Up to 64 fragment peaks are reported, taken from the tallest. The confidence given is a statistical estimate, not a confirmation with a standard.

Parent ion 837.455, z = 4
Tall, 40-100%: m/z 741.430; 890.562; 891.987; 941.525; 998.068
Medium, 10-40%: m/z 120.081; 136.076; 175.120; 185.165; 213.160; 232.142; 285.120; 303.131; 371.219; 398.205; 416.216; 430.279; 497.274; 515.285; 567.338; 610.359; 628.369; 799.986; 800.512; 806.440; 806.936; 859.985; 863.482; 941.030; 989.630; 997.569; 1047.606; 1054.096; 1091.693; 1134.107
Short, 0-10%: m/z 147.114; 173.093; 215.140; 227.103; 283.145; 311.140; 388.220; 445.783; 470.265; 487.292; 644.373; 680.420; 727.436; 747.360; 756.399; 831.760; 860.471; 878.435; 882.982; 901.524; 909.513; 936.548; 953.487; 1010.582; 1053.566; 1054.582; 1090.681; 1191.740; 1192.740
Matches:
1. VLLSLEHGLW(kyn)APNLHFHSPNPEIPALLDGR - 0.30
2. anything else - 0.70
Precursor neutral mass: 3345.791 Da
Labelled peaks: imm(F) = 120.08, y1 = 175.12, a2 = 185.17, b2 = 213.16, y2 = 232.14, y7^2 = 371.22, y6 = 644.37, y7 = 741.43, b20^3 = 756.40, b22^3 = 831.76, y19-H2O^2 = 1053.57, b20^2 = 1134.11

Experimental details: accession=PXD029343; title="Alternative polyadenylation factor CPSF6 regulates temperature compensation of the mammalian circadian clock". The specimen is from Homo sapiens. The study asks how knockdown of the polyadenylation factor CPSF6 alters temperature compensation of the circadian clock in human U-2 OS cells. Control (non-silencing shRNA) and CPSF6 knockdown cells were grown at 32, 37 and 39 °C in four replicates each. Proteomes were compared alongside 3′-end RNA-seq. Sample conditions: strain: U-2 OS; material: cells. The peptides come from proteins digested with trypsin. Acquisition details: instrument Q Exactive HF, fragmentation HCD.